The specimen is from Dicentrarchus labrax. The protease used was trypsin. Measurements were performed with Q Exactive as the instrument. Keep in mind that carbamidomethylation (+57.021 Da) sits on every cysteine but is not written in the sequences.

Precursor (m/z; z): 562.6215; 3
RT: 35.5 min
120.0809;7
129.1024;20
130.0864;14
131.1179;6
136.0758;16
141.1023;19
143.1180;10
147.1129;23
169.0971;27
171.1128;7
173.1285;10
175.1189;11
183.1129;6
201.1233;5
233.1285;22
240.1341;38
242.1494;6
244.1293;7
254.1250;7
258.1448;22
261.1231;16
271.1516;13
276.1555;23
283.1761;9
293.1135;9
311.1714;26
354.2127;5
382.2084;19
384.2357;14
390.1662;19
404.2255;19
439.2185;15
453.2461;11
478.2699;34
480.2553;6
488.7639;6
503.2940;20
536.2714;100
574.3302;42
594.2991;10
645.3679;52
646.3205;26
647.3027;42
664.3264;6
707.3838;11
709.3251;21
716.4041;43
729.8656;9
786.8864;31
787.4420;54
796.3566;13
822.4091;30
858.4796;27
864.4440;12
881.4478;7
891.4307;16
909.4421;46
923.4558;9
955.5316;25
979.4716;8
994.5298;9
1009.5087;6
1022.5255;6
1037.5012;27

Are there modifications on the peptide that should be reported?
No modification to report.

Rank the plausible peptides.
INRPPEDSIQPYEK
Confidence in the match: 0.99

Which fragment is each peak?
129.1024 → y1-H2O
130.0864 → y1-NH3
136.0758 → Imm-Y
147.1129 → y1
258.1448 → y2-H2O
276.1555 → y2
384.2357 → b3
390.1662 → internal-PYE
439.2185 → y3
480.2553 → internal-RPPE
536.2714 → y4
646.3205 → y5-H2O
647.3027 → y5-NH3
664.3264 → y5
707.3838 → b6
729.8656 → y12 2+
786.8864 → y13 2+
822.4091 → b7
864.4440 → y7
881.4478 → a8
891.4307 → b8-H2O
909.4421 → b8
979.4716 → y8
994.5298 → a9
1022.5255 → b9

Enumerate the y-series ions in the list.
y1, y2, y3, y4, y5, y7, y8, y12 and y13.

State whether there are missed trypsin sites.
No missed cleavages.